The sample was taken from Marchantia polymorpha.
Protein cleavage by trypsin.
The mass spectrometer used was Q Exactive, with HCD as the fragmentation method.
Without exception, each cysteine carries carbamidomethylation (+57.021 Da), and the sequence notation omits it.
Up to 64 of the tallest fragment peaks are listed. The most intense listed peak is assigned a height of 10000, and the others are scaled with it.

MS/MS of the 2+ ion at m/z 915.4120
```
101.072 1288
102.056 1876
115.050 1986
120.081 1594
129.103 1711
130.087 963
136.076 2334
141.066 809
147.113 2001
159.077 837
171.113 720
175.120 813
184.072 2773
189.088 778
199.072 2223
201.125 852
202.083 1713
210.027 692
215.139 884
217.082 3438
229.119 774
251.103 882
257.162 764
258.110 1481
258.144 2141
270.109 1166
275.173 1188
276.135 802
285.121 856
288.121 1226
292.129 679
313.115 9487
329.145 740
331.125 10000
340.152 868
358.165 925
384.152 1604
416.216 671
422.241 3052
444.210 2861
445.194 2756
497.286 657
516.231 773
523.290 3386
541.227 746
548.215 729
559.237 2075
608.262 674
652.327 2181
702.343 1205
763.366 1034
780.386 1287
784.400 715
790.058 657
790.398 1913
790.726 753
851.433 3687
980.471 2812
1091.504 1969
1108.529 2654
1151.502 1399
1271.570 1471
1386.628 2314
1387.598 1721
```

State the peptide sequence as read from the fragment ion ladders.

The precursor appears at m/z 915.4120 with charge 2+; its neutral mass is 1828.809 Da.

y series, C-terminal end first, starting from the mass of water plus a proton (19.018):
y1 147.113: +128.095 = K
y2 275.173: +128.060 = Q
y3 422.241: +147.068 = F
y4 523.290: +101.049 = T
y5 652.327: +129.037 = E
y6 780.386: +128.059 = Q
y7 851.433: +71.047 = A
y8 980.471: +129.038 = E
y9 1108.529: +128.058 = Q
y11 1386.628: +278.099 = a gap consistent with D + Y, or F + M
Taking the last y ion from MH+ leaves 443.19 = a gap that this step does not resolve

b ladder as read from the N-terminus, with a proton (1.007) as the base:
b? 115.050: +114.043 = possibly N, or G + G
b? 202.083: +87.033 = S
b? 331.125: +129.042 = E
b? 444.210: +113.085 = L/I
b? 559.237: +115.027 = D

From b 559.237, y 1108.529 and the neutral mass: 163.06 = Y

Putting the steps together: [gap 114.043]SELDYQEAQETFQK. This is not a full sequence. Mass does not tell L from I, so L stands for either.

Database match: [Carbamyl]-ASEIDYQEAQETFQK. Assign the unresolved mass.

Gap 114.043 -> [Carbamyl]-A (114.043)
Total: 1828.812 Da calculated, 1828.809 Da from the precursor.

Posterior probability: 85%
Marked peaks: 101.072 -> imm(Q), 102.056 -> imm(E), 115.050 -> b1, 120.081 -> imm(F), 129.103 -> y1-H2O, 130.087 -> y1-NH3, 136.076 -> imm(Y), 147.113 -> y1, 184.072 -> b2-H2O, 189.088 -> SE-CO internal, 199.072 -> SE-H2O internal, 201.125 -> ID-CO internal, 202.083 -> b2, 217.082 -> SE internal, 229.119 -> ID internal, 257.162 -> y2-H2O, 258.110 -> QE internal, 258.144 -> y2-NH3, 275.173 -> y2, 276.135 -> FQ internal, 292.129 -> YQ internal, 313.115 -> b3-H2O, 329.145 -> QEA internal, 331.125 -> b3, 340.152 -> EID-H2O internal, 358.165 -> EID internal, 416.216 -> a4, 422.241 -> y3, 444.210 -> b4, 445.194 -> SEID internal, 523.290 -> y4, 541.227 -> b5-H2O, 559.237 -> b5, 652.327 -> y5, 763.366 -> y6-NH3, 780.386 -> y6, 851.433 -> y7, 980.471 -> y8, 1091.504 -> y9-NH3, 1108.529 -> y9, 1386.628 -> y11